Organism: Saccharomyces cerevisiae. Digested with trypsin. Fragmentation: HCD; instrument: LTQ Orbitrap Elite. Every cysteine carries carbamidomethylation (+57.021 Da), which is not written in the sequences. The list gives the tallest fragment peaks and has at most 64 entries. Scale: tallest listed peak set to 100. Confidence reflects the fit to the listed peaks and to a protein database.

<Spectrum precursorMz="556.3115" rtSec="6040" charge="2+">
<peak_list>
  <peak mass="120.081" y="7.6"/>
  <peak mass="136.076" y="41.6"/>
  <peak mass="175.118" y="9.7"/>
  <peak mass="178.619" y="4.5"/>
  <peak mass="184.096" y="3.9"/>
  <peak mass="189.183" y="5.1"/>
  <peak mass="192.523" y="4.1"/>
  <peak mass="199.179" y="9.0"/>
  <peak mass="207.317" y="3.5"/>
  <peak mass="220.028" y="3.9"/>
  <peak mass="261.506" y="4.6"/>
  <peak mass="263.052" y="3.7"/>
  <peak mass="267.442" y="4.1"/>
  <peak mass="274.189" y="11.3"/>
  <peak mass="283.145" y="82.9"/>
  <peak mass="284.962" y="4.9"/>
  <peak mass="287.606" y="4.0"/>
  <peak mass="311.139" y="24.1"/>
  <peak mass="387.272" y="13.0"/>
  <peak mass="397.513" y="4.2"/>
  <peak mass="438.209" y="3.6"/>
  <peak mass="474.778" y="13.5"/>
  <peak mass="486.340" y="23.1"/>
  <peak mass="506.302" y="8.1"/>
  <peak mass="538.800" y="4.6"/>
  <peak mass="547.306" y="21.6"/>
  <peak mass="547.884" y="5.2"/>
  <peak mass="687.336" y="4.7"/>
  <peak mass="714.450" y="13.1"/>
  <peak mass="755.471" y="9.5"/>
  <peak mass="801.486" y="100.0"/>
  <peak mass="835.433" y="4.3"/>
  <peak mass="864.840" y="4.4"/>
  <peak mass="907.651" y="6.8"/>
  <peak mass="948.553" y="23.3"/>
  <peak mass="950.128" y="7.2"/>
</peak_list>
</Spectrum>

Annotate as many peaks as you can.
175.118 = y(1) +R; 274.189 = y(2) +V; 387.272 = y(3) +I; 486.340 = y(4) +V; 714.450 = y(5) +K(+100.02); 801.486 = y(6) +S; 948.553 = y(7) +F; 474.778 = y(7)^2; 311.139 = b(2) +YF; 283.145 = a(2); 547.306 = precursor-H2O^2; 120.081 = imm(F); 136.076 = imm(Y)

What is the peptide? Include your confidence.
* YFSK(+100.02)VIVR	0.99

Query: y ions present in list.
y1, y2, y3, y4, y5, y6 and y7.

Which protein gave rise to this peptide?
Large ribosomal subunit protein mL53 (MRPL44, P19956), residues 5 to 12.